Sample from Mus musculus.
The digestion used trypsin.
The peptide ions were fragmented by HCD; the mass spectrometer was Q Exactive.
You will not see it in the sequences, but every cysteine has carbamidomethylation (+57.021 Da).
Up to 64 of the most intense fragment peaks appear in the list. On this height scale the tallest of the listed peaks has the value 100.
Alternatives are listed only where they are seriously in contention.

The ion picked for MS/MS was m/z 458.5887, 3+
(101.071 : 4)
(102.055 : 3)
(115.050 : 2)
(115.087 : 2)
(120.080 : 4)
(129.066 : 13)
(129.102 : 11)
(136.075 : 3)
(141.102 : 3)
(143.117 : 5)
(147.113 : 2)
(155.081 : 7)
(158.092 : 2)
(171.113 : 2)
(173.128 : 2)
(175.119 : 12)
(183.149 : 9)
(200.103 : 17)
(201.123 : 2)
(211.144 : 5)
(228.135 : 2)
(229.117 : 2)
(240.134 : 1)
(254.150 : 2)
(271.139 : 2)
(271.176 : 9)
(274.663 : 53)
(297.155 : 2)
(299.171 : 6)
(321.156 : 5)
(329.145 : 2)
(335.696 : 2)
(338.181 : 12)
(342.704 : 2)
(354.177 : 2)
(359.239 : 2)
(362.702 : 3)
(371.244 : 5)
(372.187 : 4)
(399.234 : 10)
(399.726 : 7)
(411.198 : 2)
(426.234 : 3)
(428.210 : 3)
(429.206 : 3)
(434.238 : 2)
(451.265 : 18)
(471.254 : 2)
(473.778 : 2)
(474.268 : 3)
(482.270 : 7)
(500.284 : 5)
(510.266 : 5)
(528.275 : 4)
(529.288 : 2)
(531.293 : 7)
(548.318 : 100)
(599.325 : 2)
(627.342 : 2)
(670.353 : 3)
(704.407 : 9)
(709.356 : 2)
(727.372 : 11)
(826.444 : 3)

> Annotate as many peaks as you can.
m/z 175.119: y1
m/z 338.181: y2
m/z 451.265: y3
m/z 548.318: y4
m/z 274.663: y4 2+
m/z 704.407: y6
m/z 473.778: y7 2+
m/z 129.066: b2
m/z 200.103: b3
m/z 299.171: b4
m/z 428.210: b5
m/z 670.353: b6
m/z 727.372: b7
m/z 826.444: b8
m/z 158.092: y1-NH3
m/z 321.156: y2-NH3
m/z 434.238: y3-NH3
m/z 531.293: y4-NH3
m/z 529.288: y8-H2O 2+
m/z 709.356: b7-H2O
m/z 101.071: a2
m/z 271.176: a4
m/z 143.117: int. AV-CO
m/z 171.113: int. AV
m/z 183.149: int. PL-CO
m/z 201.123: int. VE-CO
m/z 211.144: int. PL
m/z 228.135: int. GAV
m/z 229.117: int. VE
m/z 254.150: int. GVP
m/z 354.177: int. EK[GG]-H2O
m/z 372.187: int. EK[GG]
m/z 399.234: int. K[GG]GV
m/z 411.198: int. EK[GG]G-H2O
m/z 429.206: int. EK[GG]G
m/z 471.254: int. VEK[GG]
m/z 528.275: int. VEK[GG]G
m/z 102.055: imm(E)
m/z 136.075: imm(Y)

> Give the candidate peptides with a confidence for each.
1. AGAVEK[GG]GVPLYR	secure, 99%

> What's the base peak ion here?
Peak at m/z 548.318, assigned y4: the last 4 residues (PLYR), charge 1+.

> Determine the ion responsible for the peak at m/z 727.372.
For m/z 727.372, the assignment is b7: the first 7 residues (AGAVEKG), charge 1+.

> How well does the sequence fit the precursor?
Since the calculated m/z is 458.5894, the error works out to -1.5 ppm.

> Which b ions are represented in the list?
b2, b3, b4, b5, b6, b7 and b8.